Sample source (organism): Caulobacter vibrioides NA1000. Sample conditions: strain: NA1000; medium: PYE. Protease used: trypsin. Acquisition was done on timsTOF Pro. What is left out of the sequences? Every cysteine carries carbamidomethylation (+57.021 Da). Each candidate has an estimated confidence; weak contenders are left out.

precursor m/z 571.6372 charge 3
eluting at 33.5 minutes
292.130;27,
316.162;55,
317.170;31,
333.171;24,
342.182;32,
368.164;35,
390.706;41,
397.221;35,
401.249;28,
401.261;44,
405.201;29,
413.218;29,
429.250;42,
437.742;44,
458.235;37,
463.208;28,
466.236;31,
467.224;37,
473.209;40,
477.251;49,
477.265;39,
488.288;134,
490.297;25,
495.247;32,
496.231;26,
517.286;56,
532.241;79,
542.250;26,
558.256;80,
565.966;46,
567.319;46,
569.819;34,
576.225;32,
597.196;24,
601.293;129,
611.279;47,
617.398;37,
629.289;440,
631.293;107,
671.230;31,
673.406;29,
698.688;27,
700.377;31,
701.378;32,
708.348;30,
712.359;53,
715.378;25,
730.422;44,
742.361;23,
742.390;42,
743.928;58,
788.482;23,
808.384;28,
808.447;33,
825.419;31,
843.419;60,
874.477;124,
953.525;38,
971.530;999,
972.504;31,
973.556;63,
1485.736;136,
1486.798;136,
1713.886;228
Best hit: PESPFAIPSGNKPPFK
Match confidence: 0.99
Modifications: none; Monoisotopic mass: 1711.8934 Da; Mass error: -2.1 ppm; Explained intensity: 56%; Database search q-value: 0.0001; From protein: Stomatin/prohibitin-related protein (CCNA_02619, A0A0H3CA87); Species: Caulobacter vibrioides; Neutral mass: 1711.890 Da; Residues the ladder does not order: P1-E2, P4-F5, S9-G10, N11-K12, P13-K16
Peak annotations:
342.18: PPF internal
397.22: GNKP internal
429.25: PFAI internal
437.74: y8 2+
477.27: y9-H2O 2+
488.29: y4
558.26: b5
565.97: precursor-NH3 3+
569.82: y11-NH3 2+
601.29: a6
611.28: b6-H2O
629.29: b6
700.38: y13 2+
730.42: y6
742.39: b7
874.48: y8
953.53: y9-H2O
971.53: y9
1486.80: y14